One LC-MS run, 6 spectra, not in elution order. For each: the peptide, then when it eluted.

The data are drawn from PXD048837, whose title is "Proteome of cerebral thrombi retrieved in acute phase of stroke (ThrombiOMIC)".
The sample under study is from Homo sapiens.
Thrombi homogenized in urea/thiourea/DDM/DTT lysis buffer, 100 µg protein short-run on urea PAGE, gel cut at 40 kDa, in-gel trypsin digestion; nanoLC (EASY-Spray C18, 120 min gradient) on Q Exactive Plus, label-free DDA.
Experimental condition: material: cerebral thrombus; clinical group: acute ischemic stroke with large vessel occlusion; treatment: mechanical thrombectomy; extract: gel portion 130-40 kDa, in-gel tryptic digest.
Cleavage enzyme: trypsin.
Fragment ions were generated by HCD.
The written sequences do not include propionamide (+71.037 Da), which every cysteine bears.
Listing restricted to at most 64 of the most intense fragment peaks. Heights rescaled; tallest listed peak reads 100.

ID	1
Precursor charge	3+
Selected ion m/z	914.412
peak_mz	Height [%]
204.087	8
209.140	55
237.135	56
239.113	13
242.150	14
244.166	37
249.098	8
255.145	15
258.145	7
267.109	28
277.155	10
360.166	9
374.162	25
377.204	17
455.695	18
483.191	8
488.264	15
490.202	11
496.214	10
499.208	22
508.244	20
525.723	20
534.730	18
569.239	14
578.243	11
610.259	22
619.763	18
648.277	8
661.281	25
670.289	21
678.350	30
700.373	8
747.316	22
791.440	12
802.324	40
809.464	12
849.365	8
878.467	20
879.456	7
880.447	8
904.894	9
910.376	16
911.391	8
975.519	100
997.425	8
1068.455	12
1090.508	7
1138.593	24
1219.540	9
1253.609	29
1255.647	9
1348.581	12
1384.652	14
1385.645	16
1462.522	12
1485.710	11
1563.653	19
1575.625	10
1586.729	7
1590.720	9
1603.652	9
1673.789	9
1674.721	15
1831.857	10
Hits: {"HVGSDNHYSASTTMDYPSLGLMTEK": "99%"}
Assigned peaks: y3 377.20, y4 508.24, y6 678.35, y7 791.44, y8 878.47, y9 975.52, y9²⁺ 488.26, y10 1138.59, y11 1253.61, y12 1384.65, y13 1485.71, y14 1586.73, y15 1673.79, y17 1831.86, b2 237.14, b5 496.21, b6 610.26, b7 747.32, b7²⁺ 374.16, b8 910.38, b8²⁺ 455.70, b9 997.43, b9²⁺ 499.21, b10 1068.46, b10²⁺ 534.73, b11²⁺ 578.24, b15 1603.65, b15²⁺ 802.32, y2-H2O 258.15, b9-H2O²⁺ 490.20, b10-H2O²⁺ 525.72, b11-H2O²⁺ 569.24, b12-H2O²⁺ 619.76, b13-H2O²⁺ 670.29, a2 209.14, y12 iso1 1385.65
Eluted at 18.5 min

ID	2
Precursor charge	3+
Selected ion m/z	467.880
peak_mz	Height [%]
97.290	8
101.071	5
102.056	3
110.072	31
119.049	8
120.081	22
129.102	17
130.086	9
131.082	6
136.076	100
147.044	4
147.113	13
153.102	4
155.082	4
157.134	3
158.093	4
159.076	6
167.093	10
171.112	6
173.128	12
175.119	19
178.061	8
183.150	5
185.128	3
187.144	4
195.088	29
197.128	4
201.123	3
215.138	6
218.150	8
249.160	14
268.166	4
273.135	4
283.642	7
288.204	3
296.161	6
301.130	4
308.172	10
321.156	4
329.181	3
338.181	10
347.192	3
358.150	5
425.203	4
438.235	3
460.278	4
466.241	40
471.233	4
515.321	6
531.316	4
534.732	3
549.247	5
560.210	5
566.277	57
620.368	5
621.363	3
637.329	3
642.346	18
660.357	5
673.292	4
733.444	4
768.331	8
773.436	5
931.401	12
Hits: {"YLGHYSDPMYR": "99%"}
Assigned peaks: y1 175.12, y2 338.18, y4 566.28, y4²⁺ 283.64, y6 768.33, y7 931.40, y8²⁺ 534.73, b4 471.23, y1-NH3 158.09, y2-NH3 321.16, y4-NH3 549.25, a2 249.16, internal GH-CO 167.09, internal LG 171.11, internal GH 195.09, internal HY-CO 273.14, internal HY 301.13, internal LGH 308.17, internal GHY 358.15, imm H 110.07, imm Y 136.08
Eluted at 13.2 min

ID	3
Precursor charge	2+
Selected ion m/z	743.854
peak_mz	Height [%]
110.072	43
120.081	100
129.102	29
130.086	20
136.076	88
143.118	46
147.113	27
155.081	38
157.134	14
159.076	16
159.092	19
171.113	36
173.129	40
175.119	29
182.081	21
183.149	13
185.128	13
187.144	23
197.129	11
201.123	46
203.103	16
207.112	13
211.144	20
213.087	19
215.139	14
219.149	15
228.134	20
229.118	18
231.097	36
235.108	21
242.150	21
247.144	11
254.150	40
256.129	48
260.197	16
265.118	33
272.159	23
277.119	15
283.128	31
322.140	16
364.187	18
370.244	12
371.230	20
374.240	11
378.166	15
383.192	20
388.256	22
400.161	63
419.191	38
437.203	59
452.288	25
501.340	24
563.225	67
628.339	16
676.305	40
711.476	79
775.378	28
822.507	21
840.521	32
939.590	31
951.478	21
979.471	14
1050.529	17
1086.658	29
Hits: {"DFHYIVFGAPGTY": "99%"}
Assigned peaks: y1 182.08, y2 283.13, y4 437.20, b3 400.16, b4 563.23, b5 676.31, b6 775.38, b8 979.47, y2-H2O 265.12, y3-H2O 322.14, y4-H2O 419.19, a2 235.11, a8 951.48, internal PGT 256.13, imm H 110.07, imm F 120.08, imm Y 136.08
Eluted at 31.7 min

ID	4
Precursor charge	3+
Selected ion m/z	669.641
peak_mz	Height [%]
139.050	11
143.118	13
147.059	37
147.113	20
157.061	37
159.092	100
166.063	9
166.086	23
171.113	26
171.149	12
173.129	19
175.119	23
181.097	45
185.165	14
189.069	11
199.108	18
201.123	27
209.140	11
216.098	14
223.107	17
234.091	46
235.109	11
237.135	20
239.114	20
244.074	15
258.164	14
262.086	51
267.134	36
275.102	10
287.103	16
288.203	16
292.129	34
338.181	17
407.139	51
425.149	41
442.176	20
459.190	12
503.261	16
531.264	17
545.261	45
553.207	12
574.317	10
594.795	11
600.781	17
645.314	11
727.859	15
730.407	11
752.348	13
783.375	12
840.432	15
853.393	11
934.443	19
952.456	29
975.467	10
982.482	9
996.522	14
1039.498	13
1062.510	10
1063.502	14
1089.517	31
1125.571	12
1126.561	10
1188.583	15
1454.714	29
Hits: {"CSYQPTMEGVHTVHVTF": "99%"}
Assigned peaks: y1 166.09, y2 267.13, y4 503.26, y7 840.43, y9 996.52, y10 1125.57, y13 1454.71, y13²⁺ 727.86, b2 262.09, b3 425.15, b4 553.21, y14-NH3²⁺ 783.38, b2-H2O 244.07, b3-H2O 407.14, a1 147.06, a2 234.09, internal VHT 338.18, internal PTME 459.19
Eluted at 19.0 min

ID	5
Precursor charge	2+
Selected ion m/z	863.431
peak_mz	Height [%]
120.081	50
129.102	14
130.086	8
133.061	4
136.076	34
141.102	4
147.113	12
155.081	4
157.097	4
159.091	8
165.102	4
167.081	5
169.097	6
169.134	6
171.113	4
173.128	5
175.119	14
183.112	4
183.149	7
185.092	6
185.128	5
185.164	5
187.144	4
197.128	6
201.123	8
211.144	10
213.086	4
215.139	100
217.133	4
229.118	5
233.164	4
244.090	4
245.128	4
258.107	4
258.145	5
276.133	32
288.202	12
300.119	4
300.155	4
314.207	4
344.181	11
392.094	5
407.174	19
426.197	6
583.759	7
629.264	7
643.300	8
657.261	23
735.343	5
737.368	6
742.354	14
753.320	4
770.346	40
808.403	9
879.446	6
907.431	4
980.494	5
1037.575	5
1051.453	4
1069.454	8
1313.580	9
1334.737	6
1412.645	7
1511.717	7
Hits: {"FNEEHIPDSPFVVPV": "99%"}
Assigned peaks: y2 215.14, y3 314.21, b5 657.26, b6 770.35, b9 1069.45, b10²⁺ 583.76, b11 1313.58, b12 1412.65, b13 1511.72, y2-H2O 197.13, b6-NH3 753.32, b9-H2O 1051.45, a5 629.26, a6 742.35, internal SP-CO 157.10, internal SP-H2O 167.08, internal IP-CO 183.15, internal SP 185.09, internal IP 211.14, internal PD 213.09, internal PF-CO 217.13, internal NE 244.09, internal PF 245.13, internal PDS 300.12, imm F 120.08
Eluted at 29.9 min

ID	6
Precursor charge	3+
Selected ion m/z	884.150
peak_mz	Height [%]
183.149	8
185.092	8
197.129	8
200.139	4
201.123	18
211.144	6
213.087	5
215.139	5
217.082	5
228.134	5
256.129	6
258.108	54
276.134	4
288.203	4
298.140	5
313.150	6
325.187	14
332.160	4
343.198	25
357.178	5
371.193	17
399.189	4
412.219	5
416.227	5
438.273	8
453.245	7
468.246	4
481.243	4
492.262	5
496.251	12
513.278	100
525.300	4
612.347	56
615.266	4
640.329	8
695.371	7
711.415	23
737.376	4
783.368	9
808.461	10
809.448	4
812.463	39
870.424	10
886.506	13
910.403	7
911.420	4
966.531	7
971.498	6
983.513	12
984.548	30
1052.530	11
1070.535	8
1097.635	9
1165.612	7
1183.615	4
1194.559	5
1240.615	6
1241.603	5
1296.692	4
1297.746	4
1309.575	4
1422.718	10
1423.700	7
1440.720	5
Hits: {"AADIPINISETDLSLLTATVVPPSGR": "99%"}
Assigned peaks: y4 416.23, y5 513.28, y6 612.35, y7 711.42, y8 812.46, y10 984.55, y11 1097.64, y13 1297.75, b3 258.11, b4 371.19, b5 468.25, b7 695.37, b8 808.46, b12 1240.62, b14 1440.72, y5-NH3 496.25, y10-H2O 966.53, b14-H2O 1422.72, b14-NH3 1423.70, a4 343.20, internal IP-CO 183.15, internal PS 185.09, internal VP 197.13, internal IN-CO 200.14, internal IS 201.12, internal IP 211.14, internal LT 215.14, internal SE 217.08, internal IN 228.13, internal PIN 325.19, internal IPIN 438.27, internal PINIS 525.30
Eluted at 39.1 min